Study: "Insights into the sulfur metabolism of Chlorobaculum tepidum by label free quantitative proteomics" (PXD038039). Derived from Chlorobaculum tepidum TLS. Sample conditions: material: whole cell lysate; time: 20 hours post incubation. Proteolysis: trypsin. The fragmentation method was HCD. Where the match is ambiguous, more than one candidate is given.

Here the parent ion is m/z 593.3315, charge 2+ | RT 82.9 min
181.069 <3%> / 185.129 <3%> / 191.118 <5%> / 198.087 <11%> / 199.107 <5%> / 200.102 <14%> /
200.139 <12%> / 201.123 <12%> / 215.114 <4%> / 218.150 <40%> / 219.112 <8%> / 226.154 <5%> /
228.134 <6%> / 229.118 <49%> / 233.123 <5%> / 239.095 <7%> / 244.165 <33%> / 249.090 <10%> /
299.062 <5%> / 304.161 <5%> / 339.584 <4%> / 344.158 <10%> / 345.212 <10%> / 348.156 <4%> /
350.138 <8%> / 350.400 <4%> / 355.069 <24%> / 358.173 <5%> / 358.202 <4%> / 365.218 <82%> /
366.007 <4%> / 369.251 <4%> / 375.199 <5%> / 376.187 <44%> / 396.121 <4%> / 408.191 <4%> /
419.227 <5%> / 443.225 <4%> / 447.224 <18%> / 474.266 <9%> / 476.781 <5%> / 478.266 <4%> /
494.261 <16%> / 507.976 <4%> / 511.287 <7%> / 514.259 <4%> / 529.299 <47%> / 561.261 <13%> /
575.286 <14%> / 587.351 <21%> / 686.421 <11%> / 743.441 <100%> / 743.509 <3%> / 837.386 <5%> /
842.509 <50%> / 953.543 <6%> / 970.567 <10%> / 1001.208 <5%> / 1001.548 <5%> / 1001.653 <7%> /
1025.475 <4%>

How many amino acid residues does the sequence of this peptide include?
Residues: 12.

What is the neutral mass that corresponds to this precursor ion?
First m/z − 1.00728, then × 2: 1184.648 Da.

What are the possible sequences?
#1 GSAQVGVLVAER 99%

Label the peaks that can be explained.
304.16 -> y2; 375.20 -> y3; 474.27 -> y4; 587.35 -> y5; 686.42 -> y6; 743.44 -> y7; 842.51 -> y8; 970.57 -> y9; 344.16 -> b4; 443.23 -> b5; 358.17 -> y3-NH3; 953.54 -> y9-NH3; 476.78 -> y9-H2O²⁺; 198.09 -> b3-H2O; 369.25 -> int. VGVL

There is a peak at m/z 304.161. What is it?
m/z 304.161 is due to y2, that is, the last 2 residues (ER), charge 1+.

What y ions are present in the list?
y2, y3, y4, y5, y6, y7, y8 and y9.

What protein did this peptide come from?
Electron transfer flavoprotein subunit beta (etfB, Q8KAL4), residues 126 to 137.